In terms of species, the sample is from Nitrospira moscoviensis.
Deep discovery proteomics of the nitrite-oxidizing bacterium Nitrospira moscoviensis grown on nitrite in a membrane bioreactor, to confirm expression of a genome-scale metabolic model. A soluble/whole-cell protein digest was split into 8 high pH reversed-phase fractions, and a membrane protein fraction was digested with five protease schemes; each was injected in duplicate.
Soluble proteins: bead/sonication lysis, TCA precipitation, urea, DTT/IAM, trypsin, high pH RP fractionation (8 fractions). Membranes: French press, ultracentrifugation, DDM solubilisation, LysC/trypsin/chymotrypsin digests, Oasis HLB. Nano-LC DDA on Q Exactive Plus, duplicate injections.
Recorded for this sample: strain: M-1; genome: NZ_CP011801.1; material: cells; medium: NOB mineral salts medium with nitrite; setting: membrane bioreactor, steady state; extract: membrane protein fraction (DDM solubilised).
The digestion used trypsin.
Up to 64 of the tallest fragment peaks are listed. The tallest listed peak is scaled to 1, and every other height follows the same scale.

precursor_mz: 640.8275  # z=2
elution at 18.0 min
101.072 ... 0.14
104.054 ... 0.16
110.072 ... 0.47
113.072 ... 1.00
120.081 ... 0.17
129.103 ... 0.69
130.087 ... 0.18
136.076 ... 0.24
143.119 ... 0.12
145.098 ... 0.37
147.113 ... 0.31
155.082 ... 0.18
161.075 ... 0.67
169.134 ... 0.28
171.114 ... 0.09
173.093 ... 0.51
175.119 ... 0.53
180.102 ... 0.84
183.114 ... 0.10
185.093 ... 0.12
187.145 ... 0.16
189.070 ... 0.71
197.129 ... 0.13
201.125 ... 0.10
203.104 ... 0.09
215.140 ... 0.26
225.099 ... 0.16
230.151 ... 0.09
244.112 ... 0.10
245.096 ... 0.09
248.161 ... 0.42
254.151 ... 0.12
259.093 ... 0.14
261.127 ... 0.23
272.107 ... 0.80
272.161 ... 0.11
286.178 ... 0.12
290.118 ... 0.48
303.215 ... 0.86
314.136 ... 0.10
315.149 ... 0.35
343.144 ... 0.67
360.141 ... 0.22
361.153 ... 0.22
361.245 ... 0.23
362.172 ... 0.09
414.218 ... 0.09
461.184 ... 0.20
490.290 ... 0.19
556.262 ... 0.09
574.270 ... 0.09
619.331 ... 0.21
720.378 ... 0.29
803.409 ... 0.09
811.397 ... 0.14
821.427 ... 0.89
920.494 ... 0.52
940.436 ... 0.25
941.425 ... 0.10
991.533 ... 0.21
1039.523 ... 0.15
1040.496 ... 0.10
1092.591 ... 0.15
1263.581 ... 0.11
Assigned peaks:
- imm. M, 104.054
- y1-H2O, 129.103
- y1-NH3, 130.087
- int(AV-CO), 143.119
- int(TA-CO), 145.098
- y1, 147.113
- int(TA-H2O), 155.082
- a2, 161.075
- int(AV), 171.114
- int(TA), 173.093
- int(VT-H2O), 183.114
- int(TT-H2O), 185.093
- int(LT-CO), 187.145
- b2, 189.070
- int(LT-H2O), 197.129
- int(VT), 201.125
- int(TT), 203.104
- int(LT), 215.140
- y2-H2O, 230.151
- y2, 248.161
- int(TAV-H2O), 254.151
- int(EE), 259.093
- b3-H2O, 272.107
- int(TAV), 272.161
- b3, 290.118
- b4-H2O, 343.144
- int(TEE), 360.141
- b4, 361.153
- y3, 361.245
- y4, 490.290
- y5, 619.331
- y6, 720.378
- y7-H2O, 803.409
- y7, 821.427
- y8, 920.494
- y9, 991.533
Call: GMTAVTTEELTK
Posterior probability: 99%
Molecular formula: C53H93N13O21S
Monoisotopic mass: 1279.6330 Da
Mass error: +5.8 ppm
Matched intensity: 60%
Cleavages seen: 10 of 11
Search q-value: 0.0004